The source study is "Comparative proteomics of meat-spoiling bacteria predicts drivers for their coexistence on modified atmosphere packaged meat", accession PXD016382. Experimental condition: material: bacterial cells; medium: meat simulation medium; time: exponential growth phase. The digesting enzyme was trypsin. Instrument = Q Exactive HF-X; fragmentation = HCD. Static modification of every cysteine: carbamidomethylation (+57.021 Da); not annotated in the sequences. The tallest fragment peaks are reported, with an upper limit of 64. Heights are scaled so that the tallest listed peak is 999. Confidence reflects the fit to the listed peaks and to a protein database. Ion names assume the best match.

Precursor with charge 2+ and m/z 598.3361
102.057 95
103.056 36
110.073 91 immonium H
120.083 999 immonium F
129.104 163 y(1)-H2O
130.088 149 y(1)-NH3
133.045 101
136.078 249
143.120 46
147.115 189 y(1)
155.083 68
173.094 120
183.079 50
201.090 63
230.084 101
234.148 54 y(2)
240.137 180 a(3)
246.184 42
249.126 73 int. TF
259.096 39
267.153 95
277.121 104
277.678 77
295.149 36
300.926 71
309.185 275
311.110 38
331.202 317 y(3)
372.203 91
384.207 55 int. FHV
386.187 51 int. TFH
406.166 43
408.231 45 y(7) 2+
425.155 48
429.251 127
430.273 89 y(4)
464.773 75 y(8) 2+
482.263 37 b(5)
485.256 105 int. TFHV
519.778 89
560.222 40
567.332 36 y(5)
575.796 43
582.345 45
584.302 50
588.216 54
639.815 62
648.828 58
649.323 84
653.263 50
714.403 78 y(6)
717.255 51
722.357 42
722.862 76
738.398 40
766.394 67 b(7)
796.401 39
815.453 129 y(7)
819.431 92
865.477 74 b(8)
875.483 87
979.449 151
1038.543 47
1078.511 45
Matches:
1. D[Dehydrated]GILTFHVPSK | 0.85
2. something unlisted | 0.15
PTMs: dehydration on D1; Calculated monoisotopic mass: 1194.6397 Da; Bonds covered: 8 of 10; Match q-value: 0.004; Species: Carnobacterium maltaromaticum